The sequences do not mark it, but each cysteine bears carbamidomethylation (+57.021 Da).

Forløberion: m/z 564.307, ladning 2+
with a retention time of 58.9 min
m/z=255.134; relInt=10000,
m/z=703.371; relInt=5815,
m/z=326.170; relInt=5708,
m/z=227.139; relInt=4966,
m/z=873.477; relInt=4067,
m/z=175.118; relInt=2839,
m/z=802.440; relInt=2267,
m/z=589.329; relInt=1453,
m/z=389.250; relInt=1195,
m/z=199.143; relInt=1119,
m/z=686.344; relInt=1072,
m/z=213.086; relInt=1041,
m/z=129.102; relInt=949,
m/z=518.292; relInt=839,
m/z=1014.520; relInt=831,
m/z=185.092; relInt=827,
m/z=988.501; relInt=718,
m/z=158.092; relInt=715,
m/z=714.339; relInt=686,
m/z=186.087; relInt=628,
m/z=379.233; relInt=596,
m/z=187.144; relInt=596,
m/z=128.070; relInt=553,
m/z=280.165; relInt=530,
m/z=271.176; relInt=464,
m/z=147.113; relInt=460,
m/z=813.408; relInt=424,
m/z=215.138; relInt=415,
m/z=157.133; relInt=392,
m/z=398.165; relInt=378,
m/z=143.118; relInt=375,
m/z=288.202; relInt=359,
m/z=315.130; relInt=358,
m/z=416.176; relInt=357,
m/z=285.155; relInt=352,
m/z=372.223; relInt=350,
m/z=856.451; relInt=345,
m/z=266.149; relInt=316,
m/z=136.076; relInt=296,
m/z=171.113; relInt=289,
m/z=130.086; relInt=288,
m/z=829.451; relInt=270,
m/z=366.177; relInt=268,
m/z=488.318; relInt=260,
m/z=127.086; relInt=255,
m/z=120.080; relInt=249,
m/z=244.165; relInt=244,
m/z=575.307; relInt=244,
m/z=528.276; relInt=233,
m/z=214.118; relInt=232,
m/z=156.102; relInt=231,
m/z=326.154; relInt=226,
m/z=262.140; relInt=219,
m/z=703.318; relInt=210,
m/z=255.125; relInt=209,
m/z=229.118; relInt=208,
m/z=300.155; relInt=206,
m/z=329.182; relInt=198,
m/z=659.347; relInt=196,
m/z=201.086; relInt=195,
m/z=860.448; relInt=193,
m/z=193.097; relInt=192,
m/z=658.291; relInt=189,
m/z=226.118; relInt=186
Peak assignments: 143.118 = int. AV-CO, 158.092 = y1-NH3, 171.113 = int. AV, 175.118 = y1, 186.087 = int. NA, 187.144 = int. TI-CO, 201.086 = int. AE, 214.118 = int. VN, 215.138 = int. TI, 227.139 = a2, 255.134 = b2, 271.176 = y2-NH3, 285.155 = int. AVN, 288.202 = y2, 315.130 = int. NAE, 326.170 = b3, 372.223 = y3-NH3, 389.250 = y3, 416.176 = int. NAET, 518.292 = y4, 589.329 = y5, 686.344 = y6-NH3, 703.371 = y6, 802.440 = y7, 856.451 = y8-NH3, 873.477 = y8, 988.501 = y9
Sequence: [Delta:H(2)C(2)]-IDAVNAETIR (strong)
Share of listed intensity explained: 77%; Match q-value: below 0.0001; Neutral mass: 1126.599 Da; Order taken from the database: none

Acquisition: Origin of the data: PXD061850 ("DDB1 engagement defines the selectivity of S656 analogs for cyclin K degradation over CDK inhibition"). The sample originates from Homo sapiens. The digestion used trypsin. Run on Q Exactive HF, fragmented with HCD.